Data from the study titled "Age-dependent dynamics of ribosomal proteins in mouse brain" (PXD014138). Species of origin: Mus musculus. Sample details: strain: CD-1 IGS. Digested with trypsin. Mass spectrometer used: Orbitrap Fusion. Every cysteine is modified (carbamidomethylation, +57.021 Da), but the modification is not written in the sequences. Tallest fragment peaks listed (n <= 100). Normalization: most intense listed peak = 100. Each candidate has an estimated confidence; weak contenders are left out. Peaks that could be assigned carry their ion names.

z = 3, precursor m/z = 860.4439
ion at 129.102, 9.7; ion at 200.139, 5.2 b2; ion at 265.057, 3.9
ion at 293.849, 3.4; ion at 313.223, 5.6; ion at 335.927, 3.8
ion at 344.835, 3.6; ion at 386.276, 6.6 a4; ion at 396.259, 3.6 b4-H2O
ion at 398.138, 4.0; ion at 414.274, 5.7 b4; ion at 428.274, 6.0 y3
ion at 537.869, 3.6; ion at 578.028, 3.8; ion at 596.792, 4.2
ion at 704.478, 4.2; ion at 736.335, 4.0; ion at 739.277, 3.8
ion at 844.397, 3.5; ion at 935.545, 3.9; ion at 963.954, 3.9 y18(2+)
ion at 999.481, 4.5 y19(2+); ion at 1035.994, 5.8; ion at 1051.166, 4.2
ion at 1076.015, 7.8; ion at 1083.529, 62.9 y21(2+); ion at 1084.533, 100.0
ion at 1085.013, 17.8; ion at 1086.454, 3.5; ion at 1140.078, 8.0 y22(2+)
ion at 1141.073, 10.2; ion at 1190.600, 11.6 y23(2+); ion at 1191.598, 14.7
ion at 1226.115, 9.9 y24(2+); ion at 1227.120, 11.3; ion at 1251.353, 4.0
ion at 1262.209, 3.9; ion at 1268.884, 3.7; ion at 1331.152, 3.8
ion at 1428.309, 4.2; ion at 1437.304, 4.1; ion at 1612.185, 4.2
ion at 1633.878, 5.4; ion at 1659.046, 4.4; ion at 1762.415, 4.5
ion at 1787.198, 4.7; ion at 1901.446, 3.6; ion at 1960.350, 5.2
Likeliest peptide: KATIPAALQAQESTEGPGTGQDRPR, highly likely
Mods: none | Molecular formula: C107H179N35O39 | Mass error: -0.0 ppm | Explained intensity: 30% | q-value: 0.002 | Protein's organism: Mus musculus | Observed mass: 2578.310 Da | Termini: one end was not made by the enzyme | Order taken from the database: P5-A6, L8-D22, R23-R25